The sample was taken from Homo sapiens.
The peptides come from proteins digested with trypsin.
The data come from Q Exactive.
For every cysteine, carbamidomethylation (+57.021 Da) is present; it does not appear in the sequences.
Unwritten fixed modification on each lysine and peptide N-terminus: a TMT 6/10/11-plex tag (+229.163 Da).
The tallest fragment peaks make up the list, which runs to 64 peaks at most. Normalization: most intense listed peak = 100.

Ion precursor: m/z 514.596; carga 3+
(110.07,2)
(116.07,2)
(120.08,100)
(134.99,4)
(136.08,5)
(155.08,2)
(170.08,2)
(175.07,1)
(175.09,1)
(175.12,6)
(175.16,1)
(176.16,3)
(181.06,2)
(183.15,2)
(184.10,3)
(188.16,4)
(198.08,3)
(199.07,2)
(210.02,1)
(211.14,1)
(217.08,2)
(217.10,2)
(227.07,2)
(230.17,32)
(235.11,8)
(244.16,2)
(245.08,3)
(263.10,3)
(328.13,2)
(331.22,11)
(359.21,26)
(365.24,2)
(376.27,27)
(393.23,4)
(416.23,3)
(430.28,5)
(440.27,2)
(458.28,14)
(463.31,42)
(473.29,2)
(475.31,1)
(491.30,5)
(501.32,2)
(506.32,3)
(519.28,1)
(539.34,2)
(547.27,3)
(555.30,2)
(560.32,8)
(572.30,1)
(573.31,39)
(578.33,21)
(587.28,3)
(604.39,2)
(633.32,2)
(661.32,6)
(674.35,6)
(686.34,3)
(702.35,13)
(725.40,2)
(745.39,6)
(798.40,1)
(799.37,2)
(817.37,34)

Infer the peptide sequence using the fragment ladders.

Since the precursor at m/z 514.596 has charge 3+, its neutral mass is 1540.766 Da.

y ions in order from the C-terminus, measured from water plus a proton (19.018):
y1 376.27: +357.25 = K(+229.16)
y2 463.31: +87.04 = S
y3 578.33: +115.02 = D
y4 725.40: +147.07 = F
End of the y ladder to MH+: 816.37 = residues left unassigned

Take a proton (1.007) as the start and read the b series from the N-terminus:
b1 359.21: +358.20 = E with the terminal +229.16
b2 458.28: +99.07 = V
b3 573.31: +115.03 = D
b4 702.35: +129.04 = E
b5 817.37: +115.02 = D

Peptide matched to the spectrum: EVDEDFDSK, computed mass 1540.766 Da.

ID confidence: 99%
Identified fragments: 120.08: immonium F, 463.31: y2, 573.31: b3, 817.37: b5, 230.17: whole tag, 376.27: y1, 359.21: b1, 578.33: y3, 458.28: b2, 702.35: b4, 331.22: a1, 235.11: int. DF-CO, 560.32: y3-H2O, 674.35: a4, 430.28: a2, 245.08: int. DE, 263.10: int. DF, 217.08: int. DE-CO, 725.40: y4, 227.07: int. DE-H2O, 440.27: b2-H2O, 555.30: b3-H2O, 799.37: b5-H2O